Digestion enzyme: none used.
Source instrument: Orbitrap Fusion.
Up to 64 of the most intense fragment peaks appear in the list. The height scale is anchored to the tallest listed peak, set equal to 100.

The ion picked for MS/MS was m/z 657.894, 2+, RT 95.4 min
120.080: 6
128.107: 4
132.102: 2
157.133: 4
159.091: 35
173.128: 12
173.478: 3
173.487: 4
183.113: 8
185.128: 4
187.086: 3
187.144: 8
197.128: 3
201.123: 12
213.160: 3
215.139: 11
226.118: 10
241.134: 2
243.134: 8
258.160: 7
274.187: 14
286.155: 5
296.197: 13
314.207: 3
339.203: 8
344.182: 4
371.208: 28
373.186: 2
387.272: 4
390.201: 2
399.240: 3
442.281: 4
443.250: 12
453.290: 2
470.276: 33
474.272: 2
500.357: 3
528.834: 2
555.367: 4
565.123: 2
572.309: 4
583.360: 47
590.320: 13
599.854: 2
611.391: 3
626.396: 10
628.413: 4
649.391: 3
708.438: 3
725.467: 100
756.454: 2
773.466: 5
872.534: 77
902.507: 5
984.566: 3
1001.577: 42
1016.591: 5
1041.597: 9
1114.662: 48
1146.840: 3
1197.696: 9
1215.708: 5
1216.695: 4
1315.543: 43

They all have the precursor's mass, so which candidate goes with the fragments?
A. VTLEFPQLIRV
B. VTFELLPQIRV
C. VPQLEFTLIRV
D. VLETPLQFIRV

The answer is A. The matched b and y ions number 15 for A, 9 for B, 7 for C and 8 for D.

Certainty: 0.99
Ion assignments:
ion	m/z
y6	725.47
y7	872.53
y9	1114.66
y8	1001.58
y2	274.19
b3-18	296.20
b5	590.32
a2	173.13
b4	443.25
b2	201.12
internal-TL	215.14
internal-PQ	226.12
b10	1197.70
b9	1041.60
internal-TL-28	187.14
internal-PQL	339.20
b2-18	183.11
internal-LE	243.13
F immonium	120.08
y10	1215.71
internal-TLE	344.18
y5	628.41
b5-18	572.31
y3	387.27
b3	314.21
y4	500.36
y5-17	611.39
internal-TL-18	197.13
y6-17	708.44
internal-LEF	390.20
internal-FPQ	373.19